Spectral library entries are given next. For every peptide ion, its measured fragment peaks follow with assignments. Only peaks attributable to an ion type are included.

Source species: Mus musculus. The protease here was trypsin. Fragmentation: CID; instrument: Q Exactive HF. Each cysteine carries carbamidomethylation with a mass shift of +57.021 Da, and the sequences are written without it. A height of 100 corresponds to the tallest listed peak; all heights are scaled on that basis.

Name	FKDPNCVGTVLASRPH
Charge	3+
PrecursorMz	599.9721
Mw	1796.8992
'373.148' '5' b6-NH3++; '391.198' '8' b3+; '487.163' '7' internal-DPNC; '488.244' '5' b4+; '496.261' '29' y4+; '567.298' '100' y5+; '602.293' '10' b5+; '680.384' '87' y6+; '695.351' '6' b13++; '704.357' '6' y13++;
'745.308' '5' b6-NH3+; '762.326' '9' b6+; '779.453' '26' y7+; '880.505' '8' y8+; '900.406' '4' b8-H2O+; '919.508' '7' y9-H2O+; '937.519' '28' y9+; '1001.448' '17' b9-H2O+; '1019.469' '6' b9+; '1118.536' '6' b10+;
'1407.710' '12' y13+
Estimated probability: 0.99

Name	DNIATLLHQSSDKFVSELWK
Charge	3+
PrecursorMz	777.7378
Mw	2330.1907
'230.078' '10' b2+; '333.193' '5' y2+; '343.164' '8' b3+; '414.200' '5' b4+; '515.246' '4' b5+; '628.337' '3' b6+; '662.355' '5' y5+; '761.419' '4' y6+; '852.441' '11' y14++; '891.476' '3' y7-NH3+;
'908.974' '5' y15++; '909.483' '10' y15++ M+1; '959.513' '17' y16++; '1453.731' '3' y12+; '1590.783' '12' y13+; '1703.880' '15' y14+; '1989.049' '56' y17+; '1998.995' '6' b18+; '2102.136' '15' y18+; '2331.198' '100' precursor+
Estimated probability: 0.99

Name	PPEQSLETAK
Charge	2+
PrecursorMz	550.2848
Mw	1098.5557
'319.193' '5' y3+; '431.214' '2' y4-NH3+; '448.238' '3' y4+; '539.241' '6' b5+; '624.334' '3' a6+; '634.313' '3' b6-H2O+; '652.322' '3' b6+; '776.415' '5' y7+; '781.372' '11' b7+; '864.408' '10' b8-H2O+;
'882.416' '5' b8+; '905.455' '7' y8+; '953.463' '7' b9+; '984.487' '4' y9-H2O+; '1002.510' '51' y9+; '1099.564' '100' precursor+
Estimated probability: 0.99